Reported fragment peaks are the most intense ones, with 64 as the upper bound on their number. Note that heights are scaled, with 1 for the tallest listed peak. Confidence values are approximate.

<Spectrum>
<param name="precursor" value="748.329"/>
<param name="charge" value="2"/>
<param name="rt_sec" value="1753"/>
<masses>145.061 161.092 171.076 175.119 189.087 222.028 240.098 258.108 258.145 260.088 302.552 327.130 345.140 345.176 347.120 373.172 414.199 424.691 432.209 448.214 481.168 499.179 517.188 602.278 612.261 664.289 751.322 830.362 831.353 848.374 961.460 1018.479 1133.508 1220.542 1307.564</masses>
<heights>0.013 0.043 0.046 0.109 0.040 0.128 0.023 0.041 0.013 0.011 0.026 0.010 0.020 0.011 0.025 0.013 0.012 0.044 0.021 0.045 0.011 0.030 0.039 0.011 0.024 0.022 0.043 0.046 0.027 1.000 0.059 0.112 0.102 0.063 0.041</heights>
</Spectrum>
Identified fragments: 161.092 [a2], 171.076 [b2-H2O], 175.119 [y1], 189.087 [b2], 258.108 [b3-H2O], 260.088 [int(SDG)], 345.140 [b4-H2O], 347.120 [int(SSDG)], 373.172 [int(SDGI)], 424.691 [y8++], 448.214 [y4], 517.188 [b6-H2O], 664.289 [y6], 751.322 [y7], 830.362 [y8-H2O], 831.353 [y8-NH3], 848.374 [y8], 961.460 [y9], 1018.479 [y10], 1133.508 [y11], 1220.542 [y12], 1307.564 [y13]
Best match: TSSSDGIPSSEASDR 99%
Modifications: none; Formula: C57H94N18O29; Calculated monoisotopic mass: 1494.6434 Da; Backbone bonds with an ion: 10 of 14; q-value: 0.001; Residues whose order the peaks leave open: T1-S2, S10-E11, A12-D14

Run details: Derived from Cajanus cajan. Experimental condition: material: leaf. Enzyme used for proteolysis: trypsin. Spectra were acquired on Q Exactive HF.